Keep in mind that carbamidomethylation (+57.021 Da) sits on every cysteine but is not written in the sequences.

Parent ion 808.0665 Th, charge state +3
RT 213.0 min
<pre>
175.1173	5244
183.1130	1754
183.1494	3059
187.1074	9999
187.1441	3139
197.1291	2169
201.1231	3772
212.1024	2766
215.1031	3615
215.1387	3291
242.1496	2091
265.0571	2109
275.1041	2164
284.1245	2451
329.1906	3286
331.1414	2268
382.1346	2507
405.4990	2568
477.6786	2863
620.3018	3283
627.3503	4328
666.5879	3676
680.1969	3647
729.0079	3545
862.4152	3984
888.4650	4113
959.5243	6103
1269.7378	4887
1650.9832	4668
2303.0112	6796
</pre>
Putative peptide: DVSFSM(ox)IYFPLFANFNALGPR
Posterior probability: 0.90
Runners-up: none close
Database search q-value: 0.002; Source protein: Mitochondrial glutamate carrier 2 (G4VK90); Measured neutral mass: 2421.178 Da; Residues the ladder does not order: D1-V2, S3-F12, N14-F15, N16-L18, G19-P20
Fragment assignments:
<pre>
175.1173	5244 = y1
183.1130	1754 = ?
183.1494	3059 = ?
187.1074	9999 = a2
187.1441	3139 = ?
197.1291	2169 = ?
201.1231	3772 = ?
212.1024	2766 = ?
215.1031	3615 = b2
215.1387	3291 = ?
242.1496	2091 = ALG internal
265.0571	2109 = ?
275.1041	2164 = ?
284.1245	2451 = b3-H2O
329.1906	3286 = y3
331.1414	2268 = ?
382.1346	2507 = ?
405.4990	2568 = ?
477.6786	2863 = ?
620.3018	3283 = ?
627.3503	4328 = y6
666.5879	3676 = ?
680.1969	3647 = ?
729.0079	3545 = ?
862.4152	3984 = ?
888.4650	4113 = y8
959.5243	6103 = y9
1269.7378	4887 = ?
1650.9832	4668 = ?
2303.0112	6796 = ?
</pre>

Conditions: Material from Schistosoma mansoni was analysed. Adult worms perfused from mice at 45 days, fixed in RNAlater, microdissected; sonicated, RapiGest denaturation, reduction/alkylation, trypsin digestion; nano-LC-MS/MS DDA on Q Exactive HF, Orbitrap Fusion (CID/HCD) or Q Exactive (geLC). Conditions of this sample: material: male head; time: adult, 45 days after mouse infection; sex: male. The sample was digested using trypsin.